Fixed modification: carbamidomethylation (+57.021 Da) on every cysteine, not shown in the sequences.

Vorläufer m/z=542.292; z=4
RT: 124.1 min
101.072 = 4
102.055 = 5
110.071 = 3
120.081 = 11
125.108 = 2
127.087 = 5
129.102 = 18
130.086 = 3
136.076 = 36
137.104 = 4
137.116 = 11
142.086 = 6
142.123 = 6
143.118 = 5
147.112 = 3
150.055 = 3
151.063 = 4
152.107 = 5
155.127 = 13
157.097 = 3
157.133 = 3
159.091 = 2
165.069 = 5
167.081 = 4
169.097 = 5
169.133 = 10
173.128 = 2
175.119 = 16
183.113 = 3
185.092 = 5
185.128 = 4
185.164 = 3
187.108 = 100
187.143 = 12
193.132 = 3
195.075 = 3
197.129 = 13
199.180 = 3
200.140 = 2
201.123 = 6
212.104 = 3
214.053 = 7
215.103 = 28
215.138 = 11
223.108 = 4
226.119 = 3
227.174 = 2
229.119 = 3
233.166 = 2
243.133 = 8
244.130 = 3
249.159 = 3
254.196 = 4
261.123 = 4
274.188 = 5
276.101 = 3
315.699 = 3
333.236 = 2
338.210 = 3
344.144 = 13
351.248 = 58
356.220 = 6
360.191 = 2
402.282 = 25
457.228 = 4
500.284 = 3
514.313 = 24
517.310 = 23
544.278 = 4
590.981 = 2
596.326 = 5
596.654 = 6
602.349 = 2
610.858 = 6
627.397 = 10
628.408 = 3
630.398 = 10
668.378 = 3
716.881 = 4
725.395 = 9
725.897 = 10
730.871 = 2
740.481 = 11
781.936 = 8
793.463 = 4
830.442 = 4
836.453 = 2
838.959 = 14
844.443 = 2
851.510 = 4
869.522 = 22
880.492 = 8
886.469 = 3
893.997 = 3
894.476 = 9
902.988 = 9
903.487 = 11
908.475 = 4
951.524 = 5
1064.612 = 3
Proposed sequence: LTM(ox)QNLNDRLASYLDKVR 0.70; or ITM(ox)QNLNDRLASYLDKVR 0.30
Measured neutral mass: 2165.139 Da
Fragment assignments under the best match:
175.12 y1
274.19 y2
402.28 y3
517.31 y4
630.40 y5
315.70 y5^2
793.46 y6
880.49 y7
951.52 y8
1064.61 y9
610.86 y10^2
668.38 y11^2
725.40 y12^2
781.94 y13^2
838.96 y14^2
902.99 y15^2
215.14 b2
193.13 y3-NH3^2
500.28 y4-NH3
602.35 y10-NH3^2
716.88 y12-NH3^2
830.44 y14-NH3^2
894.48 y15-NH3^2
197.13 b2-H2O
187.14 a2
101.07 Q immonium
136.08 Y immonium
725.90 y12^2 iso1
903.49 y15^2 iso1

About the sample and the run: Species: Homo sapiens. Conditions of this sample: material: breast tumour tissue (FFPE) spiked with super-SILAC mix. Digest: trypsin. Fragmentation used: HCD.